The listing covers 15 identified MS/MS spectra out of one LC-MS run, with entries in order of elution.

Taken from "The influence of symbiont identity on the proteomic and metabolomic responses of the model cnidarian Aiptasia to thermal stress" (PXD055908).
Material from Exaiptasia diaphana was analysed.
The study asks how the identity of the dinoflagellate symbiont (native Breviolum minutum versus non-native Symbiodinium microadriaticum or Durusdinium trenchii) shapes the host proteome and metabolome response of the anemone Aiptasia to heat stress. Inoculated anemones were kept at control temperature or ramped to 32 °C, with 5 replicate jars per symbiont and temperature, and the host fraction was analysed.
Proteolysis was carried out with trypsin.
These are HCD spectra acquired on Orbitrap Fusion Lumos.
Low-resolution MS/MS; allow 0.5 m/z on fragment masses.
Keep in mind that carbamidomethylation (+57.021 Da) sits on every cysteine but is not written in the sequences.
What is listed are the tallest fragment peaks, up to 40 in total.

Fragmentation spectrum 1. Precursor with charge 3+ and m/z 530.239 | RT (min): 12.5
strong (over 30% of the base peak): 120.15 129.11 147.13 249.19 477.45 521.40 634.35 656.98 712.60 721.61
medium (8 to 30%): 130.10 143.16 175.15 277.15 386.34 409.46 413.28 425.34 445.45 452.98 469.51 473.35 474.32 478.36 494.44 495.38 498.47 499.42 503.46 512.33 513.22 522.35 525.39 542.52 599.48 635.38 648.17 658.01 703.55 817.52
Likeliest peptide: FEDENFEHKHEK - very high
Elemental formula: C70H97N19O24
Residues whose order the peaks leave open: N5-K9, H10-E11
Matched peaks: [(147.13, "y1 +K"), (413.28, "y3 +HE"), (599.48, "y9++"), (656.98, "y10++ +D"), (721.61, "y11++ +E"), (277.15, "b2 +FE"), (521.40, "b4 +DE"), (129.11, "y1-H2O"), (249.19, "a2"), (120.15, "imm F"), (522.35, "b4 isotope")]

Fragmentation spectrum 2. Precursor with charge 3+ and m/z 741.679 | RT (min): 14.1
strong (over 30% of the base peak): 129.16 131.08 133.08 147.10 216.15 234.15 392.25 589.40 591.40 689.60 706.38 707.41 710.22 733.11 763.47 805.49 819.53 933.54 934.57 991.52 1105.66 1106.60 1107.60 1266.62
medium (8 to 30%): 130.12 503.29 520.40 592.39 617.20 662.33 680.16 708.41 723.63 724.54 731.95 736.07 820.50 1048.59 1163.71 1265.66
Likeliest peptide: GETEHHQIGDKWTDGPCKK - high
Elemental formula: C94H143N29O32S
Residues whose order the peaks leave open: G1-Q7, I8-K11, T13-D14, G15-K18
Matched peaks: [(147.10, "y1 +K"), (589.40, "y5"), (805.49, "y7 +TD"), (991.52, "y8 +W"), (819.53, "b7"), (617.20, "b11++"), (710.22, "b12++ +W"), (129.16, "y1-H2O"), (736.07, "p-H2O+++"), (820.50, "b7 isotope")]

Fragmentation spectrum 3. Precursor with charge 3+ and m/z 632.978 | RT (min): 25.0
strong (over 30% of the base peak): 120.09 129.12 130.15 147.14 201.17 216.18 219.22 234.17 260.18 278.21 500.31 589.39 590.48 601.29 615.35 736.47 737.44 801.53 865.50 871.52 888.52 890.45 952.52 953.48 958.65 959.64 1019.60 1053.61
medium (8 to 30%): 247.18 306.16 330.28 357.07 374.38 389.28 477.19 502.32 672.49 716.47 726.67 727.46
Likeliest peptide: SKGNLESQTSEM[Oxidation]SIEIK - very high
Elemental formula: C77H133N21O32S
Residues whose order the peaks leave open: S1-K2, G3-L5, E6-S7
Matched peaks: [(147.14, "y1 +K"), (260.18, "y2 +I"), (389.28, "y3 +E"), (502.32, "y4 +I"), (589.39, "y5 +S"), (736.47, "y6 +M[Oxidation]"), (865.50, "y7 +E"), (952.52, "y8 +S"), (477.19, "y8++"), (1053.61, "y9 +T"), (216.18, "b2 +SK"), (500.31, "b5 +GNL"), (716.47, "b7 +ES"), (129.12, "y1-H2O"), (306.16, "b6-H2O++"), (953.48, "y8 isotope")]

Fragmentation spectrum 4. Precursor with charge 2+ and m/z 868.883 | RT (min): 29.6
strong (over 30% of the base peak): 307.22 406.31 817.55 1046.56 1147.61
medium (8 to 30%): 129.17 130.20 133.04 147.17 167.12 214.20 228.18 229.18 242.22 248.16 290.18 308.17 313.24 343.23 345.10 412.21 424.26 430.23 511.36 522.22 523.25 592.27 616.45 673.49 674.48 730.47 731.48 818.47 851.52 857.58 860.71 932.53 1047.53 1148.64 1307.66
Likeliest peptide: GGIDSCTNDSGGPLVCK - very high
Elemental formula: C68H113N21O28S2
Residues whose order the peaks leave open: G1-I3, P13-L14
Matched peaks: [(147.17, "y1 +K"), (307.22, "y2 +C"), (406.31, "y3 +V"), (616.45, "y5 +PL"), (673.49, "y6 +G"), (730.47, "y7 +G"), (817.55, "y8 +S"), (932.53, "y9 +D"), (1046.56, "y10 +N"), (1147.61, "y11 +T"), (1307.66, "y12 +C"), (228.18, "b3 +GGI"), (343.23, "b4 +D"), (430.23, "b5 +S"), (129.17, "y1-H2O"), (290.18, "y2-NH3"), (412.21, "b5-H2O"), (731.48, "y7 isotope"), (818.47, "y8 isotope"), (1047.53, "y10 isotope"), (1148.64, "y11 isotope")]

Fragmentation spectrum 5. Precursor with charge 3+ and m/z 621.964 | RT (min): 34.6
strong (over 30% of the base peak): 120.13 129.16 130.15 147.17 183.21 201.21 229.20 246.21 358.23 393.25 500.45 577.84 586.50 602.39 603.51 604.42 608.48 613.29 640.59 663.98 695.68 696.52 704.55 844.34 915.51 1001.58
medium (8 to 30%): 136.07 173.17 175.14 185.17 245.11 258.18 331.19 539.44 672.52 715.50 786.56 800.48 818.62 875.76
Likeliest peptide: LDEVQSDLDM[Oxidation]AQKEAR - very high
Elemental formula: C75H126N22O31S
Residues whose order the peaks leave open: S6-D7, L8-E14
Matched peaks: [(175.14, "y1 +R"), (246.21, "y2 +A"), (539.44, "y9++"), (640.59, "y11++ +SD"), (704.55, "y12++ +Q"), (818.62, "y14++ +EV"), (875.76, "y15++ +D"), (229.20, "b2 +LD"), (358.23, "b3 +E"), (608.48, "b11-H2O++"), (201.21, "a2"), (672.52, "b6 or b12-H2O++")]

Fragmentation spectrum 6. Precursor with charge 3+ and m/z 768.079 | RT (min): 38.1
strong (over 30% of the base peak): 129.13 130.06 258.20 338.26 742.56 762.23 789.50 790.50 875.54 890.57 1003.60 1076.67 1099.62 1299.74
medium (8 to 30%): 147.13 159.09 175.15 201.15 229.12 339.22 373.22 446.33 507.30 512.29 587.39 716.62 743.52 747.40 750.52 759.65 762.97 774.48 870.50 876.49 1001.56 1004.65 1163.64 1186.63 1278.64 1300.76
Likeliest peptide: IRELTEQNDSLKTTVQGLEK - very high
Elemental formula: C97H168N28O36
Residues whose order the peaks leave open: I1-L4, T5-E6, N8-D9, T14-Q16, G17-E19
Matched peaks: [(147.13, "y1 +K"), (446.33, "y4 +GLE"), (774.48, "y7 +TVQ"), (875.54, "y8 +T"), (1003.60, "y9 +K"), (373.22, "y10+++ +L"), (512.29, "b4"), (742.56, "b6 +TE"), (870.50, "b7 +Q"), (1099.62, "b9 +ND"), (1186.63, "b10 +S"), (1299.74, "b11 +L"), (129.13, "y1-H2O"), (258.20, "y2-H2O"), (762.23, "p-H2O+++"), (743.52, "b6 isotope"), (876.49, "y8 isotope"), (1004.65, "y9 isotope"), (1300.76, "b11 isotope")]

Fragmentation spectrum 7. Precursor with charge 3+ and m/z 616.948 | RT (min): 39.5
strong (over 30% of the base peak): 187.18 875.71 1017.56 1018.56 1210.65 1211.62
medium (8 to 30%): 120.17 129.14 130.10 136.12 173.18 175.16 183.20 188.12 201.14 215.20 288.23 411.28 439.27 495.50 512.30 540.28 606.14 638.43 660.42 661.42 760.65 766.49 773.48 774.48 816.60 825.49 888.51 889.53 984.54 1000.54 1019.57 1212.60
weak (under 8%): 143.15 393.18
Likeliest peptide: VTEDGHPEFAQWNYR - very high
Elemental formula: C83H113N23O26
Residues whose order the peaks leave open: D4-H6, P7-E8, F9-A10, W12-Y14
Matched peaks: [(175.16, "y1 +R"), (638.43, "y4 +WNY"), (766.49, "y5 +Q"), (984.54, "y7 +FA"), (1210.65, "y9 +PE"), (760.65, "y12++ +DGH"), (875.71, "y14++ +TE"), (201.14, "b2 +VT"), (183.20, "b2-H2O"), (173.18, "a2"), (606.14, "y9++ or b11++"), (120.17, "imm F"), (136.12, "imm Y")]

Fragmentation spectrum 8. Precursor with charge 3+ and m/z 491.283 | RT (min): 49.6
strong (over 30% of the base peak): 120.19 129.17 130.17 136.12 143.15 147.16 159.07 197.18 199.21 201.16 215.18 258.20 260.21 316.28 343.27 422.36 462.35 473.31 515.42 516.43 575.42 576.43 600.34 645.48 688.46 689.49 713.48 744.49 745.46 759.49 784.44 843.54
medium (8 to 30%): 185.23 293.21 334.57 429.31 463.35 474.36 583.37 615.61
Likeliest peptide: LKEDNLALLSDLK - very high
Elemental formula: C65H114N16O22
Residues whose order the peaks leave open: L1-K2, E3-N5, S10-D11
Matched peaks: [(147.16, "y1 +K"), (260.21, "y2 +L"), (462.35, "y4 +SD"), (575.42, "y5 +L"), (688.46, "y6 +L"), (759.49, "y7 +A"), (615.61, "y11++"), (600.34, "b5"), (713.48, "b6 +L"), (784.44, "b7 +A"), (129.17, "y1-H2O"), (583.37, "b5-NH3"), (343.27, "a3"), (576.43, "y5 isotope"), (689.49, "y6 isotope")]

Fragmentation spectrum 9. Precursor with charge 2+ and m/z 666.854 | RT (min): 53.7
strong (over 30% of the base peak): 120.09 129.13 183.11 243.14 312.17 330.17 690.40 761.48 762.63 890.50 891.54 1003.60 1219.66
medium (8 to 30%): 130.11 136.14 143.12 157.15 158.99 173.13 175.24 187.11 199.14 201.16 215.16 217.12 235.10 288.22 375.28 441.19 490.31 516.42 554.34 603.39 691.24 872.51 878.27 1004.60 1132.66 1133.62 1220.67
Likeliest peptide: ISELEASIDSLR - very high
Elemental formula: C56H97N15O22
Residues whose order the peaks leave open: none
Matched peaks: [(175.24, "y1 +R"), (288.22, "y2 +L"), (375.28, "y3 +S"), (490.31, "y4 +D"), (603.39, "y5 +I"), (690.40, "y6 +S"), (761.48, "y7 +A"), (890.50, "y8 +E"), (1003.60, "y9 +L"), (1132.66, "y10 +E"), (1219.66, "y11 +S"), (201.16, "b2 +IS"), (330.17, "b3 +E"), (157.15, "y1-H2O"), (872.51, "y8-H2O"), (183.11, "b2-H2O"), (312.17, "b3-H2O"), (554.34, "b5-H2O"), (173.13, "a2"), (691.24, "y6 isotope"), (762.63, "y7 isotope"), (891.54, "y8 isotope"), (1004.60, "y9 isotope"), (1220.67, "y11 isotope")]

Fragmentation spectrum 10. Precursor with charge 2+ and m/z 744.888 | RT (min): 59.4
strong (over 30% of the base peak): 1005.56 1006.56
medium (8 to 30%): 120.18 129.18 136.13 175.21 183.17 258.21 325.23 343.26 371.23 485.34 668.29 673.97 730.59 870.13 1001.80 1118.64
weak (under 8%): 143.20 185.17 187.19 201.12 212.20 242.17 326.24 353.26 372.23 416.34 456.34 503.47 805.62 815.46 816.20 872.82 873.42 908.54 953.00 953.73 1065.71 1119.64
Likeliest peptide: EAGLIPSQIFEER - very high
Elemental formula: C66H105N17O22
Residues whose order the peaks leave open: E1-A2, Q8-E12
Matched peaks: [(175.21, "y1 +R"), (908.54, "y7"), (1005.56, "y8 +P"), (503.47, "y8++"), (1118.64, "y9 +I"), (201.12, "b2 +EA"), (258.21, "b3 +G"), (371.23, "b4 +L"), (668.29, "b7 +IPS"), (416.34, "y3-NH3"), (183.17, "b2-H2O"), (353.26, "b4-H2O"), (343.26, "a4"), (456.34, "a5"), (120.18, "imm F"), (1006.56, "y8 isotope"), (1119.64, "y9 isotope")]

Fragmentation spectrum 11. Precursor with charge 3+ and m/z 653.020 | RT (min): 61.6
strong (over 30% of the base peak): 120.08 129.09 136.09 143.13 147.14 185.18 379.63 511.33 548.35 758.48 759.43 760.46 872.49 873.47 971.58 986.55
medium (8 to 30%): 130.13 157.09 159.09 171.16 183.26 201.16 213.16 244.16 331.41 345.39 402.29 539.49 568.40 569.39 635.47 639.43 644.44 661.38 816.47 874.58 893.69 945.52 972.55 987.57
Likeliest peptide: KITDSVDLVLDPLGGADTK - very high
Elemental formula: C85H145N21O31
Residues whose order the peaks leave open: K1-V6, D7-L8, G14-T18
Matched peaks: [(147.14, "y1 +K"), (548.35, "y6"), (661.38, "y7 +L"), (331.41, "y7++"), (758.48, "y8 +P"), (873.47, "y9 +D"), (986.55, "y10 +L"), (644.44, "b6"), (872.49, "b8 +DL"), (971.58, "b9 +V"), (129.09, "y1-H2O"), (874.58, "y9 isotope"), (972.55, "b9 isotope"), (987.57, "y10 isotope")]

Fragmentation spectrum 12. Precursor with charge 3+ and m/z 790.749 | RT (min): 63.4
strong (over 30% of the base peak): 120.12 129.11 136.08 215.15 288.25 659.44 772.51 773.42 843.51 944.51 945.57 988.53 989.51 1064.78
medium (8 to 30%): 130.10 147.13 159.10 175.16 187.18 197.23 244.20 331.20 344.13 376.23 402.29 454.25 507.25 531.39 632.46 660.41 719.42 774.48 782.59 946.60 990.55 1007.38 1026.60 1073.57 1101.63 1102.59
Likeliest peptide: EIDGGLENITVKLPCVASADLR - high
Elemental formula: C101H172N28O35S
Residues whose order the peaks leave open: E1-I2, G4-K12, P14-V16, A17-D20
Matched peaks: [(175.16, "y1 +R"), (288.25, "y2 +L"), (632.46, "y6"), (988.53, "y9 +PCV"), (1101.63, "y10 +L"), (1007.38, "y19++"), (1064.78, "y20++ +D"), (454.25, "b5-H2O"), (215.15, "a2"), (989.51, "y9 isotope"), (1102.59, "y10 isotope")]

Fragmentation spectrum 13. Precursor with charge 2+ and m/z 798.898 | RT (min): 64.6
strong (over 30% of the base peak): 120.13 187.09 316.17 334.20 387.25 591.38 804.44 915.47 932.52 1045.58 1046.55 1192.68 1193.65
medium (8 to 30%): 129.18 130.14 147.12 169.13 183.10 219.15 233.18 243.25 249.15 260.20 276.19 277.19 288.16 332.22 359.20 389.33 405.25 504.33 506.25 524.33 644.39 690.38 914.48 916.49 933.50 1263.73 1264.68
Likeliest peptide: EGFAFIQNVSDELK - very high
Elemental formula: C72H109N17O24
Residues whose order the peaks leave open: E1-G2
Matched peaks: [(147.12, "y1 +K"), (260.20, "y2 +L"), (389.33, "y3 +E"), (504.33, "y4 +D"), (591.38, "y5 +S"), (690.38, "y6 +V"), (804.44, "y7 +N"), (932.52, "y8 +Q"), (1045.58, "y9 +I"), (1192.68, "y10 +F"), (1263.73, "y11 +A"), (187.09, "b2 +EG"), (334.20, "b3 +F"), (405.25, "b4 +A"), (129.18, "y1-H2O"), (130.14, "y1-NH3"), (243.25, "y2-NH3"), (914.48, "y8-H2O"), (915.47, "y8-NH3"), (169.13, "b2-H2O"), (316.17, "b3-H2O"), (387.25, "b4-H2O"), (524.33, "a5"), (120.13, "imm F"), (916.49, "y8-NH3 isotope"), (933.50, "y8 isotope"), (1046.55, "y9 isotope"), (1193.65, "y10 isotope"), (1264.68, "y11 isotope")]

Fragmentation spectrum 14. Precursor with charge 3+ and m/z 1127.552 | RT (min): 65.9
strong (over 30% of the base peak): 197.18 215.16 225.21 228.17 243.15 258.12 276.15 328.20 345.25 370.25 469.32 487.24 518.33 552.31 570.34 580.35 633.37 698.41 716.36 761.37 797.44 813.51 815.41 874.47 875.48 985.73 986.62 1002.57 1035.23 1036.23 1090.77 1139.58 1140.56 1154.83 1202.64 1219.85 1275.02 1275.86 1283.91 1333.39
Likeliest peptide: ELEDTQVQLQQVSEQANTSIHQLQDLEEK - very high
Elemental formula: C141H230N40O56
Residues whose order the peaks leave open: E1-L2, E3-D4, T5-Q6, L9-Q11, S13-Q15, A16-I20, L26-E27, E28-K29
Matched peaks: [(276.15, "y2 +EK"), (518.33, "y4 +LE"), (633.37, "y5 +D"), (761.37, "y6 +Q"), (874.47, "y7 +L"), (1002.57, "y8 +Q"), (1139.58, "y9 +H"), (813.51, "y14++"), (985.73, "y17++ +SEQ"), (1035.23, "y18++ +V"), (1219.85, "y21++ +LQQ"), (1283.91, "y22++ +Q"), (1333.39, "y23++ +V"), (243.15, "b2 +EL"), (487.24, "b4 +ED"), (716.36, "b6 +TQ"), (815.41, "b7 +V"), (797.44, "b7-H2O"), (215.16, "a2"), (570.34, "y9++ or b5-H2O"), (875.48, "y7 isotope"), (1140.56, "y9 isotope")]

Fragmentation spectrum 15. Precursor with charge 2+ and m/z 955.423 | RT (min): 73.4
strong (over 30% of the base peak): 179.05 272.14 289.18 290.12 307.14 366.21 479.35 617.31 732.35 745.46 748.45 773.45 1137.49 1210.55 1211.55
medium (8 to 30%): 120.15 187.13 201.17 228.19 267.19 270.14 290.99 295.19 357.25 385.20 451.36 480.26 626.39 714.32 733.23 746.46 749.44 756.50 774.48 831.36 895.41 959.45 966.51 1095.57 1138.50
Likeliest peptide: FFPPGNLPGDFAEDVQC - high
Elemental formula: C87H120N20O27S
Residues whose order the peaks leave open: P3-L7, P8-V15
Matched peaks: [(179.05, "y1 +C"), (307.14, "y2 +Q"), (1137.49, "y10"), (295.19, "b2 +FF"), (773.45, "b7"), (289.18, "y2-H2O"), (290.12, "y2-NH3"), (966.51, "y8-NH3"), (756.50, "b7-NH3"), (267.19, "a2"), (745.46, "a7"), (774.48, "b7 isotope"), (1138.50, "y10 isotope")]